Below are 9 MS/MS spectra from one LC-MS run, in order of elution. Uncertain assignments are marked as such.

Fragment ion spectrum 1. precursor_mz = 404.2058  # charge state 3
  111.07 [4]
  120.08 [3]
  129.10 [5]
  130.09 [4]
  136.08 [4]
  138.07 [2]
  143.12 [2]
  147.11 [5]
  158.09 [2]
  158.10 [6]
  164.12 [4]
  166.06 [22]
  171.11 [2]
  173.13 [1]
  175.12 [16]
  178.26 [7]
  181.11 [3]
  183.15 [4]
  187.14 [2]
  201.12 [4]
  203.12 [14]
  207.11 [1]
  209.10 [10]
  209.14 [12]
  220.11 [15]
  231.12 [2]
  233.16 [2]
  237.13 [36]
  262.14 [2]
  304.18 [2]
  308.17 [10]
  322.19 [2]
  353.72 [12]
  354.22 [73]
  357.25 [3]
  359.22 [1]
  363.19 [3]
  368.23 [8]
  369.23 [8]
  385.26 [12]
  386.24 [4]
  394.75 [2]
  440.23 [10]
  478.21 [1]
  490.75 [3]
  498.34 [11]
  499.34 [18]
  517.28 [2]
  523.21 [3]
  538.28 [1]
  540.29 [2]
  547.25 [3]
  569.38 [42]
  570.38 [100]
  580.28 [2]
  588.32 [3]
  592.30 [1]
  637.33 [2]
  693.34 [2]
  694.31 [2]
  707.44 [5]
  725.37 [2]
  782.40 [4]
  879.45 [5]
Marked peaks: y1 (147.11), y3 (357.25), y4 (517.28), y5 (588.32), y6 (725.37), y6++ (363.19), y7 (782.40), y8 (879.45), y8++ (440.23), y9++ (490.75), y10++ (540.29), b2 (231.12), y1-H2O (129.10), y1-NH3 (130.09), a2 (203.12)
Leading candidate: MVTPGHAC[+57.0215]PIK
Confidence in the match: fairly high

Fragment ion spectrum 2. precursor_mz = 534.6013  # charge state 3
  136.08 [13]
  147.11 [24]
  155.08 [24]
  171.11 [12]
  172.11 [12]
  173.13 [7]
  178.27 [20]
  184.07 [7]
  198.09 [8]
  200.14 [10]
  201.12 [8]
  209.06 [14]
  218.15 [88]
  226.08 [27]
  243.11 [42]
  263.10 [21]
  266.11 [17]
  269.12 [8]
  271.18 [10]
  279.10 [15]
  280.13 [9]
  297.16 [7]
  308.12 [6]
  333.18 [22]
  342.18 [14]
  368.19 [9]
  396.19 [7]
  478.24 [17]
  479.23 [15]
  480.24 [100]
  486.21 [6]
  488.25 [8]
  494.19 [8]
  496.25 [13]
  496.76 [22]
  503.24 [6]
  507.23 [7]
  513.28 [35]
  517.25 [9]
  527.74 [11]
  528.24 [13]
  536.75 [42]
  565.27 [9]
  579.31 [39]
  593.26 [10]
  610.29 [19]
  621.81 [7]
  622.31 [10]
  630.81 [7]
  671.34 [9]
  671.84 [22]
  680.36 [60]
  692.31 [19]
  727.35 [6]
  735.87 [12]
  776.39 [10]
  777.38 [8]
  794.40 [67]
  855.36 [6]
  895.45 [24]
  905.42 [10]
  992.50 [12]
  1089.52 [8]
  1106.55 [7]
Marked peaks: -
Leading candidate: no peptide assigned

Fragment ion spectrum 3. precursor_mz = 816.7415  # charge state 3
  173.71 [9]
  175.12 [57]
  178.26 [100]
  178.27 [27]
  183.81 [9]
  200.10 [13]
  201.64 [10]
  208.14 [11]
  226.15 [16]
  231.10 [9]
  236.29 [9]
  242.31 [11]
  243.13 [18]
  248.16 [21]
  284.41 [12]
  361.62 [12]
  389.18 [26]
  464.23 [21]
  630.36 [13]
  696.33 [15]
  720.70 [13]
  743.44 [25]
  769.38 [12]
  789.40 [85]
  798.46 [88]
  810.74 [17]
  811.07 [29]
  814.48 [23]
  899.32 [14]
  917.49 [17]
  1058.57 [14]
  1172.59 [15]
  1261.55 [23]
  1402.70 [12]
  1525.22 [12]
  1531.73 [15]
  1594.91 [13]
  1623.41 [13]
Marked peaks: y2 (248.16), y4 (464.23), y7 (789.40), y8 (917.49), y12++ (696.33), b2 (226.15), b5 (630.36), b6 (743.44), b7 (814.48), b10 (1172.59), b12 (1402.70), b13 (1531.73), b2-H2O (208.14), precursor-H2O+++ (810.74), precursor-NH3+++ (811.07), internal-PYQ (389.18)
Leading candidate: KPYQLIAQDN[+0.9840]ETEKPIDSETK
Confidence in the match: high

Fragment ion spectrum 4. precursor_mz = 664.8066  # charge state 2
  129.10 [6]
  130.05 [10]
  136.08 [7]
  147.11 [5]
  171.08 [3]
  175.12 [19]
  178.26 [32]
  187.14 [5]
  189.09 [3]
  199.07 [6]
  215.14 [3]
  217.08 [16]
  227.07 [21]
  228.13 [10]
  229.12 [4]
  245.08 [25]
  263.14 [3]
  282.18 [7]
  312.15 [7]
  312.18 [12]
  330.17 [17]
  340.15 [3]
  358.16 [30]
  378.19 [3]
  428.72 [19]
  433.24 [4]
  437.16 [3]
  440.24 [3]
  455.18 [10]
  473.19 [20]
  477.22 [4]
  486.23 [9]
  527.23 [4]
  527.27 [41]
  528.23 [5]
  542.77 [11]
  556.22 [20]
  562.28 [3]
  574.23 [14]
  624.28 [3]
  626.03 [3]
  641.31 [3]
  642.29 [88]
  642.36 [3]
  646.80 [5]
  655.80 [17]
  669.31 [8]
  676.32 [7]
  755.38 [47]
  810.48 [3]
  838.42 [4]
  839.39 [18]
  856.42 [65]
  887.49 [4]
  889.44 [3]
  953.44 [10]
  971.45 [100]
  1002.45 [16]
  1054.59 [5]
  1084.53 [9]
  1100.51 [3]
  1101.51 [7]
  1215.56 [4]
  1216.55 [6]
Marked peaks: y1 (175.12), y2 (312.18), y3 (440.24), y4 (527.27), y5 (642.29), y6 (755.38), y6++ (378.19), y7 (856.42), y7++ (428.72), y8 (971.45), y8++ (486.23), y9 (1084.53), y9++ (542.77), b2 (245.08), b3 (358.16), b4 (473.19), b5 (574.23), y5-H2O (624.28), y7-H2O (838.42), y8-H2O (953.44), y8-H2O++ (477.22), b2-H2O (227.07), b3-H2O (340.15), b4-H2O (455.18), b5-H2O (556.22), b6-H2O (669.31), a2 (217.08), a3 (330.17), precursor-H2O++ (655.80), internal-TI-CO (187.14), internal-TI (215.14), internal-LD (229.12)
Leading candidate: [+27.9949]-SELDTIDSQHR
Confidence in the match: fairly high

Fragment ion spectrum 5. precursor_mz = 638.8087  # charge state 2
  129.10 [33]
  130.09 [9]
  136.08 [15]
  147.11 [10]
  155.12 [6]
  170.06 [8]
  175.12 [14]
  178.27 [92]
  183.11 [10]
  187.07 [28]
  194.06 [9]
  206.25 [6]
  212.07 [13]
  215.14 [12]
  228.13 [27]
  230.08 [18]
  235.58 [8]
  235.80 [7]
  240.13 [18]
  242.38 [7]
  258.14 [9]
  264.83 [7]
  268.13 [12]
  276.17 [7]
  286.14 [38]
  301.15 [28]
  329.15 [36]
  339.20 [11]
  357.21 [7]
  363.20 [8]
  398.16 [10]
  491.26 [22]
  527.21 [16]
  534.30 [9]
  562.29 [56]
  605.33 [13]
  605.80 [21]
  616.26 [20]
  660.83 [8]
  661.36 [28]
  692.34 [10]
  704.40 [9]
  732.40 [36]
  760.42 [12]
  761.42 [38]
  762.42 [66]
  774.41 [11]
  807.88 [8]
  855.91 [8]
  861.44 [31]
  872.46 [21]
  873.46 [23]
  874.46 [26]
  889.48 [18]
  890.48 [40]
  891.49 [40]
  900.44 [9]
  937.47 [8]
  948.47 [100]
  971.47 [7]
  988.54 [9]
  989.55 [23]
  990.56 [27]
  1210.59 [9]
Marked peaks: y1 (175.12), y2 (276.17), y3 (363.20), y4 (491.26), y5 (562.29), y6 (661.36), y7 (732.40), y8 (861.44), y9 (948.47), b2 (230.08), b3 (329.15), b6 (616.26), b2-H2O (212.07), b4-H2O (398.16), b5-H2O (527.21), a3 (301.15)
Leading candidate: [+27.9949]-SNVSEAVAQSTR
Confidence in the match: fairly high

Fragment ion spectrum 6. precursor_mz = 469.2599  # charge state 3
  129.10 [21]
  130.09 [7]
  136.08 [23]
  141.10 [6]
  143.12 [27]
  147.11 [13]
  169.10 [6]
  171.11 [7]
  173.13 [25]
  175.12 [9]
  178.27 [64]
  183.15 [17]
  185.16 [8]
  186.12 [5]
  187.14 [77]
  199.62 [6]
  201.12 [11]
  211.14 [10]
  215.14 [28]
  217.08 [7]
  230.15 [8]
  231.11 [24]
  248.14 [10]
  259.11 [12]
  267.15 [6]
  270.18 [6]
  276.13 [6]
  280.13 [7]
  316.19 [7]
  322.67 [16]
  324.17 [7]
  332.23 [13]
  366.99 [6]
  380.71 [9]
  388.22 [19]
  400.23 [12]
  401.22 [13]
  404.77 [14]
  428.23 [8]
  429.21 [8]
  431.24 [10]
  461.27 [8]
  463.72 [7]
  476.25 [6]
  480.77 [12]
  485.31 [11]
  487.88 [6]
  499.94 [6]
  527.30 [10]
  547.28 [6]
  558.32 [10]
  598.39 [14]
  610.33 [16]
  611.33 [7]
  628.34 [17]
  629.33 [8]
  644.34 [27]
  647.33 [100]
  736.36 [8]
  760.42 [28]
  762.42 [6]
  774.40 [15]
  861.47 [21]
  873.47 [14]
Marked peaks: y1 (147.11), y2 (332.23), y3 (461.27), y5 (647.33), y5++ (324.17), y6 (760.42), y6++ (380.71), y7 (861.47), y7++ (431.24), y8++ (480.77), b2 (276.13), y1-H2O (129.10), y1-NH3 (130.09), b2-NH3 (259.11), b4-H2O (428.23), b4-NH3 (429.21), b5-H2O (527.30), b6-H2O (628.34), b6-NH3 (629.33), a2 (248.14), internal-GIV (270.18)
Leading candidate: QFGIVTIGEEK[+57.0215]K
Confidence in the match: medium

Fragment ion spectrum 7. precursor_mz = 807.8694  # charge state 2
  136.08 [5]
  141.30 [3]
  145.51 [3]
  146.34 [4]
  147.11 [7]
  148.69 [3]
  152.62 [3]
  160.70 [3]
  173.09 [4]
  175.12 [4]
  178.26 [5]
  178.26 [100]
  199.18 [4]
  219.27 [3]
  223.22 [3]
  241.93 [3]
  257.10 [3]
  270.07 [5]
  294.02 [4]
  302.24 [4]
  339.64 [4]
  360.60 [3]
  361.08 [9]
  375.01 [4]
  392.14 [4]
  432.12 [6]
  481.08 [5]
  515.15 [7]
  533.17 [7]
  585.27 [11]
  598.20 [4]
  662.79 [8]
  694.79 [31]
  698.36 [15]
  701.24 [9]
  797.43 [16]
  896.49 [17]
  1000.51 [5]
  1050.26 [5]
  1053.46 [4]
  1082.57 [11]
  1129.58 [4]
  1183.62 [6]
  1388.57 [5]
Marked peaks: y1 (175.12), y5 (585.27), y6 (698.36), y7 (797.43), y8 (896.49), y9 (1082.57), y10 (1183.62), b3 (361.08), b4 (432.12), b5 (533.17), b5-H2O (515.15), b6-H2O (701.24)
Leading candidate: [+27.9949]-DC[+57.0215]GATWVVLGHSER
Confidence in the match: fairly high

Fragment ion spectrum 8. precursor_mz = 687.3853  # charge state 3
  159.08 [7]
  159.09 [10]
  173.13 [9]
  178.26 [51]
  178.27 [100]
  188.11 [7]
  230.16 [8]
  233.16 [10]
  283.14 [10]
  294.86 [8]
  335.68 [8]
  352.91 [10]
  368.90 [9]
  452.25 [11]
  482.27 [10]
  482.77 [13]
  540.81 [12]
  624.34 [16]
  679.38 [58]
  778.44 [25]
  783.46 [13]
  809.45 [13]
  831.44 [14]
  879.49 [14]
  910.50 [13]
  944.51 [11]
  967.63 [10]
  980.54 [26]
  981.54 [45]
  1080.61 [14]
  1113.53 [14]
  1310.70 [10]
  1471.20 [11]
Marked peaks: y4 (452.25), y7 (679.38), y8 (778.44), y9 (879.49), y10 (980.54), b7 (809.45), b8 (910.50), b9 (981.54), b10 (1080.61), b10++ (540.81), b9-H2O++ (482.27)
Leading candidate: K[+14.0157]GFSYLVTAVTTVGVAYAAK
Confidence in the match: very low

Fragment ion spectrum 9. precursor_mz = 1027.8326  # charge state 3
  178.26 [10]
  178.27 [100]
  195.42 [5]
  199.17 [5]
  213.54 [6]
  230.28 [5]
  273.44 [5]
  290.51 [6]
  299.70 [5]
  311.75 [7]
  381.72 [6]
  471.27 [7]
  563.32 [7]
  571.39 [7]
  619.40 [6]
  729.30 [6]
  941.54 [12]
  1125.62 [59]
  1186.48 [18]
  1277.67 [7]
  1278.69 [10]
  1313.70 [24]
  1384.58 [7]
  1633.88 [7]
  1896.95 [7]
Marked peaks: y5 (571.39), y9 (941.54), y9++ (471.27), y11 (1125.62), y11++ (563.32), y13 (1313.70), b7 (729.30), b12 (1186.48), b14 (1384.58)
Leading candidate: DPSSNDIN[+0.9840]GGVEPTPSTVSTPSPSADLLGLR
Confidence in the match: low

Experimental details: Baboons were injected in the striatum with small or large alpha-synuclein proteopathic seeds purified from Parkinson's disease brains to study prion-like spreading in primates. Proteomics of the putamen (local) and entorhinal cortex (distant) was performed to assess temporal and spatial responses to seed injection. Experimental condition: organism: Papio (baboon). Proteolysis was carried out with trypsin. Recorded with HCD fragmentation (instrument: Orbitrap Fusion Lumos).